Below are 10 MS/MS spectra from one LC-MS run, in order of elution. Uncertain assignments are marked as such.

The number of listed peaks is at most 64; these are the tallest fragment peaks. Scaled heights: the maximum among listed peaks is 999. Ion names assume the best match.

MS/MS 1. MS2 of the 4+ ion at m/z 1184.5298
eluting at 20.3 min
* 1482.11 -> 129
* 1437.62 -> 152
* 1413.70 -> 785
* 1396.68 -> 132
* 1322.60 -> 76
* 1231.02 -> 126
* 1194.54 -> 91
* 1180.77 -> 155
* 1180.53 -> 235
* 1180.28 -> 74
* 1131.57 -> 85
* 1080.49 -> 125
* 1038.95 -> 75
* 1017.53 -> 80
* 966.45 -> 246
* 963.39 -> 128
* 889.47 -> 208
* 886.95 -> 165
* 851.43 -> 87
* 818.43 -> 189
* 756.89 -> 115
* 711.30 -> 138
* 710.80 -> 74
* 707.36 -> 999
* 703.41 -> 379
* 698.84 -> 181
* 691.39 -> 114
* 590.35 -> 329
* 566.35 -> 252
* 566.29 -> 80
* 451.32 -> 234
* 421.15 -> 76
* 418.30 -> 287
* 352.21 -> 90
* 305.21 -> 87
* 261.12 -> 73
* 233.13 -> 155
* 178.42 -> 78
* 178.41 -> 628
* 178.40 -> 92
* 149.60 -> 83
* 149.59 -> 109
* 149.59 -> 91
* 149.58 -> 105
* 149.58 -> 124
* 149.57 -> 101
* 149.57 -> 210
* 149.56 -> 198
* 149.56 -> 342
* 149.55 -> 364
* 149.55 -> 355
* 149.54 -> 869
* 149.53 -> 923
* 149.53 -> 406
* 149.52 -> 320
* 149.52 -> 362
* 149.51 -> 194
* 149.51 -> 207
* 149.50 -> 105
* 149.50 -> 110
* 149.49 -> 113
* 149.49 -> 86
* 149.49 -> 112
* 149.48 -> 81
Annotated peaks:
451.32  y1 +K(+304.21)
566.35  y2 +D
703.41  y3 +H
352.21  y3 2+
818.43  y4 +D
889.47  y5 +A
1017.53  y6 +Q
1131.57  y7 +N
566.29  y7 2+
1413.70  y10 +PNA
707.36  y10 2+
756.89  y11 2+ +V
886.95  y13 2+ +PY
418.30  b1 +(+304.21)-I
590.35  b3 +GD
691.39  b4 +T
851.43  b5 +C(+57.02)
966.45  b6 +D
1080.49  b7 +N
1194.54  b8 +N
1322.60  b9 +Q
1437.62  b10 +D
1396.68  y10-NH3
698.84  y10-NH3 2+
421.15  int(C(+57.02)PY)
305.21  cleaved tag
Candidate peptides:
1. (+304.21)-IGDTC(+57.02)DNNQDIDEDGHQNNLDNC(+57.02)PYVPNANQADHDK(+304.21) selected as M+1, probability 0.45
2. (+304.21)-IGDTC(+57.02)DNNQDIDEDGHQNN(+0.98)LDNC(+57.02)PYVPNANQADHDK(+304.21), probability 0.25
3. (+304.21)-IGDTC(+57.02)DNNQDIDEDGHQN(+0.98)NLDNC(+57.02)PYVPNANQADHDK(+304.21), probability 0.15
4. (+304.21)-IGDTC(+57.02)DNNQDIDEDGHQ(+0.98)NNLDNC(+57.02)PYVPNANQADHDK(+304.21), probability 0.05
Taxon: Homo sapiens

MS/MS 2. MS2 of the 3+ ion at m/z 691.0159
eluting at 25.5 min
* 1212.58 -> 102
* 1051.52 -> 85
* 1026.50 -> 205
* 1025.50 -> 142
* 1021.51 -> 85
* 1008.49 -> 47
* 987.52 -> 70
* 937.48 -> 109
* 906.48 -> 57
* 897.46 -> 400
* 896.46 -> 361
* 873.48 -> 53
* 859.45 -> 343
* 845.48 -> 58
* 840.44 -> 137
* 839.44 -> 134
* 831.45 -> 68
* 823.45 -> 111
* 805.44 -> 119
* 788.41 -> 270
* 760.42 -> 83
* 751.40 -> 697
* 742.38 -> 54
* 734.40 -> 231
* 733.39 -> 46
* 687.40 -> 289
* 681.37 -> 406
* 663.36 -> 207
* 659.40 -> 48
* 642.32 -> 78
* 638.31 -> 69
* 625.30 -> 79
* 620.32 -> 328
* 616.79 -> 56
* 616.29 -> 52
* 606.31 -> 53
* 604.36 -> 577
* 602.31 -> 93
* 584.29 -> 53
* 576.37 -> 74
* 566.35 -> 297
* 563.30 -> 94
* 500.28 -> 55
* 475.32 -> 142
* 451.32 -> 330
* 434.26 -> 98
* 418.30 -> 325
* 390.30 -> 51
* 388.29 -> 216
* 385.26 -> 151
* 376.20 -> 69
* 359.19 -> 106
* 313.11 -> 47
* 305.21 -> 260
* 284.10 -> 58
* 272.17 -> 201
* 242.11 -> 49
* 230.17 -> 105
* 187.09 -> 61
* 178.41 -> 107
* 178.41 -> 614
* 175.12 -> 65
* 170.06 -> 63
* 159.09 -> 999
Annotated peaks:
175.12  y1 +R
272.17  y2 +P
385.26  y3 +L
500.28  y4 +D
742.38  y6 +NQ
839.44  y7 +P
896.46  y8 +G
1025.50  y9 +E
434.26  b1 +(+304.21)-E
563.30  b2 +E
620.32  b3 +G
788.41  b5 +PA
859.45  b6 +A
602.31  b3-H2O
760.42  a5
831.45  a6
159.09  imm(W)
305.21  cleaved tag
840.44  y7 13C
897.46  y8 13C
1026.50  y9 13C
Candidate peptides:
1. (+304.21)-EEGPAAWEGPNQDLPR selected as M+1, probability 0.99
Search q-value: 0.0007
Taxon: Homo sapiens
Order not fixed by the main ion series: P4-A5, N11-Q12

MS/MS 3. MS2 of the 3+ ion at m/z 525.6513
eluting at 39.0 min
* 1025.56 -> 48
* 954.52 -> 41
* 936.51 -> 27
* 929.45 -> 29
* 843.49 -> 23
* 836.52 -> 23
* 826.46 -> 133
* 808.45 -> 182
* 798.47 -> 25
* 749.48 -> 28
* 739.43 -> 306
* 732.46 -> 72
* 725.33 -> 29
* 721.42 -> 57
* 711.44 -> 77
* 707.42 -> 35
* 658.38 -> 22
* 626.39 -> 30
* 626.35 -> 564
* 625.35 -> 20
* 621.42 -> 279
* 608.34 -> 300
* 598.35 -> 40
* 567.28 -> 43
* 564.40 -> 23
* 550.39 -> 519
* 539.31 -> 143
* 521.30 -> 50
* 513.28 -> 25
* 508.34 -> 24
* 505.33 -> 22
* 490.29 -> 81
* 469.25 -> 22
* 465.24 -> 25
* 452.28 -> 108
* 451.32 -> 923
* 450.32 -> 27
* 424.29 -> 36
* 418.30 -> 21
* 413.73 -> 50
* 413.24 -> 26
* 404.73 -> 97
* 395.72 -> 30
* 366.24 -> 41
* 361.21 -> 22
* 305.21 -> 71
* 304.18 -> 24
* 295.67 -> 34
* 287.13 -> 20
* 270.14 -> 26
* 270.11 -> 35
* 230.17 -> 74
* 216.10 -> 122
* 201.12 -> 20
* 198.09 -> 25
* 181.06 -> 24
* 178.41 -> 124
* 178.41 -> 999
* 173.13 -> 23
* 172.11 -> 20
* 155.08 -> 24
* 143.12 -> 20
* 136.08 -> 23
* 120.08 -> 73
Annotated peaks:
451.32  y1 +K(+304.21)
550.39  y2 +V
621.42  y3 +A
749.48  y4 +Q
836.52  y5 +S
452.28  b1 +(+304.21)-F
539.31  b2 +S
626.35  b3 +S
739.43  b4 +L
826.46  b5 +S
954.52  b6 +Q
1025.56  b7 +A
732.46  y4-NH3
521.30  b2-H2O
608.34  b3-H2O
721.42  b4-H2O
808.45  b5-H2O
936.51  b6-H2O
424.29  a1
598.35  a3
711.44  a4
798.47  a5
173.13  int(SL-CO)
198.09  int(SQ-H2O)
201.12  int(SL)
216.10  int(SQ)
287.13  int(SQA)
120.08  imm(F)
305.21  cleaved tag
Candidate peptides:
1. (+304.21)-FSSLSQAVK(+304.21), probability 0.99
Precursor error: -0.3 ppm
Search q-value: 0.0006
Taxon: Homo sapiens
Order not fixed by the main ion series: none

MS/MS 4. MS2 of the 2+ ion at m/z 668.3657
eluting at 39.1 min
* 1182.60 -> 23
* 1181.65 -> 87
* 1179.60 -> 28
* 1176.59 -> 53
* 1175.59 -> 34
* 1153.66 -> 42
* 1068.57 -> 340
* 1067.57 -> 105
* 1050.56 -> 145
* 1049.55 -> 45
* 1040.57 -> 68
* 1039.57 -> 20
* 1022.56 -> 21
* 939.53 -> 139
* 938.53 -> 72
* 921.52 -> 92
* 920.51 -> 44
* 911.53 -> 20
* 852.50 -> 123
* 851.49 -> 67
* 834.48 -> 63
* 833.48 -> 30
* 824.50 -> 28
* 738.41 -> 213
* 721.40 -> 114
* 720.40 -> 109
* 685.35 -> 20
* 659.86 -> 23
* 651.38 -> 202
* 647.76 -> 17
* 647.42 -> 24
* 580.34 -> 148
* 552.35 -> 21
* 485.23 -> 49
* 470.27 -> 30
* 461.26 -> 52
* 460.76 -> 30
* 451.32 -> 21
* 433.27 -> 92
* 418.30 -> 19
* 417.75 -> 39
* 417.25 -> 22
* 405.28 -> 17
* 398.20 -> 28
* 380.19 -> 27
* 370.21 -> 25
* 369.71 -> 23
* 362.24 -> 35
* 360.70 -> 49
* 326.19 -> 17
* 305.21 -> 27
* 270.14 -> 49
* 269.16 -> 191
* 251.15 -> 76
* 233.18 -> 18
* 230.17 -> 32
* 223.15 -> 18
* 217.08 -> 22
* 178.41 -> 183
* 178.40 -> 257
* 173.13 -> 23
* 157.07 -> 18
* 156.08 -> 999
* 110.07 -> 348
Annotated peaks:
156.08  y1 +H
269.16  y2 +L
398.20  y3 +E
485.23  y4 +S
685.35  y6 +SL
362.24  b1 +(+304.21)-G
433.27  b2 +A
580.34  b3 +F
651.38  b4 +A
738.41  b5 +S
851.49  b6 +L
938.53  b7 +S
1067.57  b8 +E
251.15  y2-H2O
380.19  y3-H2O
720.40  b5-H2O
833.48  b6-H2O
920.51  b7-H2O
1049.55  b8-H2O
405.28  a2
552.35  a3
1039.57  a8
217.08  int(SE)
110.07  imm(H)
305.21  cleaved tag
Candidate peptides:
1. (+304.21)-GAFASLSELH, probability 0.99
Precursor error: +1.0 ppm
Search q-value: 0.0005
Taxon: Bos taurus
Order not fixed by the main ion series: none

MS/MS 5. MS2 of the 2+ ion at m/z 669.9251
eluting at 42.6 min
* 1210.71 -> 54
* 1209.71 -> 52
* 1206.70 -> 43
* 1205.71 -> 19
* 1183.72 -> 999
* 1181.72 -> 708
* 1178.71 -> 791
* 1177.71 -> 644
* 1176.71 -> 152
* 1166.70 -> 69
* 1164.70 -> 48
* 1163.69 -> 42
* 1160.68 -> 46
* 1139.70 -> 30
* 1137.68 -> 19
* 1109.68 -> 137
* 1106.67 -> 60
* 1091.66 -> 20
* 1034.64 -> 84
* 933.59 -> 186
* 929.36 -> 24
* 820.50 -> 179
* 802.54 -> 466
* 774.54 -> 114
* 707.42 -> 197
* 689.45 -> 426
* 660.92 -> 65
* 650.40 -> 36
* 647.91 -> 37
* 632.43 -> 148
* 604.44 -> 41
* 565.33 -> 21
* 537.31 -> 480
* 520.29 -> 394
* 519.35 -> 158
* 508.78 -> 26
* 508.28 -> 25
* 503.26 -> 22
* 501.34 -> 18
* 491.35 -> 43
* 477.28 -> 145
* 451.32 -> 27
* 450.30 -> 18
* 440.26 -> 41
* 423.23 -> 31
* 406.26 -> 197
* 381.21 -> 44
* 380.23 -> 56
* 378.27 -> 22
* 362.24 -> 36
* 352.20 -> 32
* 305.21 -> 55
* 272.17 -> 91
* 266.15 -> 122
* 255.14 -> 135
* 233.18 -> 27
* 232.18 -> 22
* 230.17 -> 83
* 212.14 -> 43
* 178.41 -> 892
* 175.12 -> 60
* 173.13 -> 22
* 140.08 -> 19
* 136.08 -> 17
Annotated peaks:
175.12  y1 +R
272.17  y2 +P
440.26  y4 +PA
537.31  y5 +P
650.40  y6 +I
707.42  y7 +G
820.50  y8 +I
933.59  y9 +L
406.26  b1 +(+304.21)-T
519.35  b2 +L
632.43  b3 +I
689.45  b4 +G
802.54  b5 +I
255.14  y2-NH3
423.23  y4-NH3
520.29  y5-NH3
501.34  b2-H2O
378.27  a1
491.35  a2
604.44  a3
774.54  a5
660.92  prec-H2O 2+
266.15  int(PPA)
305.21  cleaved tag
Candidate peptides:
1. (+304.21)-TLIGIPPAPR, probability 0.99
Precursor error: +0.1 ppm
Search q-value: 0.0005
Taxon: Homo sapiens
Order not fixed by the main ion series: P7-A8

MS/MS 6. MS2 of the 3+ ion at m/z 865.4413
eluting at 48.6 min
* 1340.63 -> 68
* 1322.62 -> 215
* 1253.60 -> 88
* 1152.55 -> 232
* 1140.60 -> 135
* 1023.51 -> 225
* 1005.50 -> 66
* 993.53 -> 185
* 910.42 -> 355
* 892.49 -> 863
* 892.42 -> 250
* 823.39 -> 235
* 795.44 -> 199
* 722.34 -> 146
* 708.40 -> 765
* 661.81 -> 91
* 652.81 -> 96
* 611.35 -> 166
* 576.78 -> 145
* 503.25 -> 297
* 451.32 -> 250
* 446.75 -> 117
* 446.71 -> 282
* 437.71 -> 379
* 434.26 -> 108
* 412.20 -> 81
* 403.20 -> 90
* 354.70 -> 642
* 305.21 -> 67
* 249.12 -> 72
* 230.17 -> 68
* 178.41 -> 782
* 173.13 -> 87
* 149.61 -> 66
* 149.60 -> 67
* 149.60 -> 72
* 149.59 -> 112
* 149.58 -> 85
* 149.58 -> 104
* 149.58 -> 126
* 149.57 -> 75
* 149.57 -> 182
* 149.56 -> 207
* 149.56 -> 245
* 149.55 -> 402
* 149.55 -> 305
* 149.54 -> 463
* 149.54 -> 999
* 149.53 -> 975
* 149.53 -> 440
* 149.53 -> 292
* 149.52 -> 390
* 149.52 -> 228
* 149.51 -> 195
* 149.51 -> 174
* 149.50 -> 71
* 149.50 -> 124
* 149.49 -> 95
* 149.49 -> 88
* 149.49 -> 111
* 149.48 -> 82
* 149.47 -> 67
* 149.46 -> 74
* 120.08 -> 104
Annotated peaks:
451.32  y1 +K(+304.21)
611.35  y2 +C(+57.02)
708.40  y3 +P
354.70  y3 2+
795.44  y4 +S
892.49  y5 +P
446.75  y5 2+
993.53  y6 +T
1140.60  y7 +F
434.26  b1 +(+304.21)-E
722.34  b3 +C(+57.02)Q
823.39  b4 +T
910.42  b5 +S
1023.51  b6 +L
1152.55  b7 +E
1253.60  b8 +T
1340.63  b9 +S
892.42  b5-H2O
1005.50  b6-H2O
1322.62  b9-H2O
120.08  imm(F)
305.21  cleaved tag
Candidate peptides:
1. (+304.21)-EC(+57.02)QTSLETSIFTPSPC(+57.02)K(+304.21) selected as M+1, probability 0.99
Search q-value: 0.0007
Taxon: Homo sapiens
Order not fixed by the main ion series: C2-Q3

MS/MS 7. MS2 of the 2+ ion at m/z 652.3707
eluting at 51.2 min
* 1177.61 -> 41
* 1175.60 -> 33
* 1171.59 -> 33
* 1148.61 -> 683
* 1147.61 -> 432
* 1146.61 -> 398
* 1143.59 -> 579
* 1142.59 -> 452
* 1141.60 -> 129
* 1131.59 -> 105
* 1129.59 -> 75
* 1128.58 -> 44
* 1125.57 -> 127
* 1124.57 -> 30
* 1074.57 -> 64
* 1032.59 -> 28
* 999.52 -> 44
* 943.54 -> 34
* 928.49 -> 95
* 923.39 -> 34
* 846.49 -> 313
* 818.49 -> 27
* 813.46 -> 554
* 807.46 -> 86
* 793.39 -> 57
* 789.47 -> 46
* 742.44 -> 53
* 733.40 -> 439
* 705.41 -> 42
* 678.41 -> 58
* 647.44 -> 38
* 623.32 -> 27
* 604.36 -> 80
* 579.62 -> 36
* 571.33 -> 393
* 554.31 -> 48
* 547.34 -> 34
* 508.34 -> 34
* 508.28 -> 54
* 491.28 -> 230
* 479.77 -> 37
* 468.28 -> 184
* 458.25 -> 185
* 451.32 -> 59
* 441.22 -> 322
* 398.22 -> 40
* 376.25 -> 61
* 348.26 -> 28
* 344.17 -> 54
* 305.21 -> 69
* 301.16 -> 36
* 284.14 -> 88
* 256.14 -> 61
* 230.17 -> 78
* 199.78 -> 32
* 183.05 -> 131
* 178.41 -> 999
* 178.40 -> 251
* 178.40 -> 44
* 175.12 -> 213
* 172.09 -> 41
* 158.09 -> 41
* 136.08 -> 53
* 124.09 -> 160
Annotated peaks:
175.12  y1 +R
458.25  y3 +PW
571.33  y4 +L
813.46  y6 +LE
928.49  y7 +D
376.25  b1 +(+304.21)-A
491.28  b2 +D
604.36  b3 +L
733.40  b4 +E
846.49  b5 +L
943.54  b6 +P
158.09  y1-NH3
344.17  y2-NH3
441.22  y3-NH3
554.31  y4-NH3
348.26  a1
705.41  a4
818.49  a5
305.21  cleaved tag
Candidate peptides:
1. (+304.21)-ADLELPWR, probability 0.99
Precursor error: +0.9 ppm
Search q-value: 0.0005
Taxon: Homo sapiens
Order not fixed by the main ion series: none

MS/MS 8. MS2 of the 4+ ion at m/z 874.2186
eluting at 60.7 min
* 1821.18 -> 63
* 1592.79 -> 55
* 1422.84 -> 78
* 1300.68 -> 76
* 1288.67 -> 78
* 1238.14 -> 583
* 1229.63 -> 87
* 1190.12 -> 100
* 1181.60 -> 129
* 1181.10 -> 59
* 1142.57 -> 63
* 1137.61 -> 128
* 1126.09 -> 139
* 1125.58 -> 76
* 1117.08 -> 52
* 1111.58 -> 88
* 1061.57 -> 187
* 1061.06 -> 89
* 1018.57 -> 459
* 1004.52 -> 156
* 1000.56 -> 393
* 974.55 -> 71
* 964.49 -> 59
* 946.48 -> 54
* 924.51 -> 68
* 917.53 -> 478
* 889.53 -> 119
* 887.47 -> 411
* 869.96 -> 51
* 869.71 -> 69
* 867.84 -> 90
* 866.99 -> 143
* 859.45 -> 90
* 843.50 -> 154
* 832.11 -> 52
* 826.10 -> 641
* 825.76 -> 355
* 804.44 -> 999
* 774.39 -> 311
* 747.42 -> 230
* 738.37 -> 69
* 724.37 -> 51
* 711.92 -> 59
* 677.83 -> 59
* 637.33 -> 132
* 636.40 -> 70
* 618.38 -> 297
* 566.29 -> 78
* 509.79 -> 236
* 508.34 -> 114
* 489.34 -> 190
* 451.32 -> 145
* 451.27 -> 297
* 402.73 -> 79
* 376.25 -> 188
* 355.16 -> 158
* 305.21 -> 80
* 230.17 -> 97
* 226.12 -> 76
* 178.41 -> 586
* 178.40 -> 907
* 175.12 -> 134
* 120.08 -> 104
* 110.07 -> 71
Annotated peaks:
175.12  y1 +R
451.27  y3 +IY
566.29  y4 +D
637.33  y5 +A
774.39  y6 +H
887.47  y7 +I
1000.56  y8 +I
1137.61  y9 +H
1300.68  y10 +Y
866.99  y11 2+ +K(+304.21)
924.51  y12 2+ +D
1004.52  y13 2+ +C(+57.02)
1061.06  y14 2+ +I
1125.58  y15 2+ +E
1238.14  y17 2+ +PQ
825.76  y17 3+
1288.67  y18 2+ +T
859.45  y18 3+
376.25  b1 +(+304.21)-A
489.34  b2 +L
618.38  b3 +E
747.42  b4 +E
804.44  b5 +G
917.53  b6 +L
1018.57  b7 +T
1181.10  y16-NH3 2+
1229.63  y17-NH3 2+
889.53  a6
869.71  prec-NH3 4+
226.12  int(PQ)
355.16  int(PQE)
110.07  imm(H)
305.21  cleaved tag
826.10  y17 3+ 13C
869.96  prec-NH3 4+ 13C
1061.57  y14 2+ 13C
1126.09  y15 2+ 13C
1181.60  y16-NH3 2+ 13C
Candidate peptides:
1. (+304.21)-ALEEGLTPQEIC(+57.02)DK(+304.21)YHIIHADIYR selected as M+1, probability 0.99
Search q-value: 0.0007
Taxon: Homo sapiens
Order not fixed by the main ion series: P8-Q9, I22-Y23

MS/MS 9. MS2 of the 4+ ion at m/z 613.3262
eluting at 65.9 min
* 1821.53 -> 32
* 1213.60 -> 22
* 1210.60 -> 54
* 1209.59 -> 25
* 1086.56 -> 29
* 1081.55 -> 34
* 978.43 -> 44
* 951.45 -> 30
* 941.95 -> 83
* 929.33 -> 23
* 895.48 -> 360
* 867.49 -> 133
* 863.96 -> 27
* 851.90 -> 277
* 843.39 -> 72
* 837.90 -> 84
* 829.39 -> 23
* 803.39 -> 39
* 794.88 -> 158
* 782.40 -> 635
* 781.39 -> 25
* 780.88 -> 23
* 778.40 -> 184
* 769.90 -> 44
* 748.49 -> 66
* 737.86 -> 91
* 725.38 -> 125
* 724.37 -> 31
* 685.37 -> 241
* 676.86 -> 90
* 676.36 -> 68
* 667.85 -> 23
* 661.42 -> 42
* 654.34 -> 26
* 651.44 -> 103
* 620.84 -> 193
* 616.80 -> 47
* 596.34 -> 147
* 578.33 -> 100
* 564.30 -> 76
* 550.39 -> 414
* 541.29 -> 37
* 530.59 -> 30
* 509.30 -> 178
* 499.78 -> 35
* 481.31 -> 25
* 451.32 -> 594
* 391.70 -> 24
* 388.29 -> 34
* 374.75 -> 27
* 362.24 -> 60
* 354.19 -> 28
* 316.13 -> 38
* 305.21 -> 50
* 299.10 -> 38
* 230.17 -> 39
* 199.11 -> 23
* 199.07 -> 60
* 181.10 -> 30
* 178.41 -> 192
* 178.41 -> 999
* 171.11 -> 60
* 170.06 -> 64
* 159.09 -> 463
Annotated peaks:
451.32  y1 +K(+304.21)
550.39  y2 +V
651.44  y3 +T
748.49  y4 +P
374.75  y4 2+
564.30  y7 2+ +E(+21.98)NN
620.84  y8 2+ +I
685.37  y9 2+ +E
778.40  y10 2+ +W
362.24  b1 +(+304.21)-G
509.30  b2 +F
596.34  b3 +S
725.38  b4 +E
782.40  b5 +G
895.48  b6 +L
1210.60  b8 +WE
676.36  y9-H2O 2+
676.86  y9-NH3 2+
769.90  y10-NH3 2+
578.33  b3-H2O
481.31  a2
867.49  a6
171.11  int(GL)
181.10  int(PT-H2O)
199.11  int(PT)
316.13  int(WE)
159.09  imm(W)
305.21  cleaved tag
Candidate peptides:
1. (+304.21)-GFSEGLWEIENNPTVK(+304.21) plus a sodium ion in place of a proton (+21.982 Da), site not determined, probability 0.90
Taxon: Homo sapiens

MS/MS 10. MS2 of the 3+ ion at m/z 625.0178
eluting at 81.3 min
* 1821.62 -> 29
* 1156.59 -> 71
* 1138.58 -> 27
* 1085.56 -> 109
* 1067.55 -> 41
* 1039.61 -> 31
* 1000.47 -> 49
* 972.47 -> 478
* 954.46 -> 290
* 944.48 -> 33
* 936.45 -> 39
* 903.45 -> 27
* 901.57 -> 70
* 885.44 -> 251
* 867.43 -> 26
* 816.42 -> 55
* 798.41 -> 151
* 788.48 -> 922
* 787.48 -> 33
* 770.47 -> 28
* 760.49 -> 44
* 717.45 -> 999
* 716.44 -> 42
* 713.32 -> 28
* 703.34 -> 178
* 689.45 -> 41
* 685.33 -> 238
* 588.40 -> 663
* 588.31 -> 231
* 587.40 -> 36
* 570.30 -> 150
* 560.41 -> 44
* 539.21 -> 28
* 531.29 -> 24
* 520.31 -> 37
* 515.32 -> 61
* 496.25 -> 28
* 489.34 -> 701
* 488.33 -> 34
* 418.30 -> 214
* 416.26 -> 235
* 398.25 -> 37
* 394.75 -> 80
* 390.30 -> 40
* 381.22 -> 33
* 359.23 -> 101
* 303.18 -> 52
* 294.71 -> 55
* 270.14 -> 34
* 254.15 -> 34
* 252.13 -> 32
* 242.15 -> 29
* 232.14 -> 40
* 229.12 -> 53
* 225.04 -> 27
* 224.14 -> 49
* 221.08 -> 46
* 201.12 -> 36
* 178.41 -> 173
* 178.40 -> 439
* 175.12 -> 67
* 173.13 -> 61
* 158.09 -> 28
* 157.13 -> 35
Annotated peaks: no assignments
Candidate peptides: not identified

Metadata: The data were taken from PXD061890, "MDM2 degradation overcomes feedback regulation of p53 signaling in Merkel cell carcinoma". Source species: Homo sapiens. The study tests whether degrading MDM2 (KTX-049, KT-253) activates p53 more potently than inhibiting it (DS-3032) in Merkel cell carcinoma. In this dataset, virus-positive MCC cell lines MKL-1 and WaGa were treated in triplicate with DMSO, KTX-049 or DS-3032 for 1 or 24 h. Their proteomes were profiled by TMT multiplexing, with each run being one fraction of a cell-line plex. Proteins were proteolysed with trypsin. Recorded with HCD fragmentation (instrument: Orbitrap Fusion Lumos).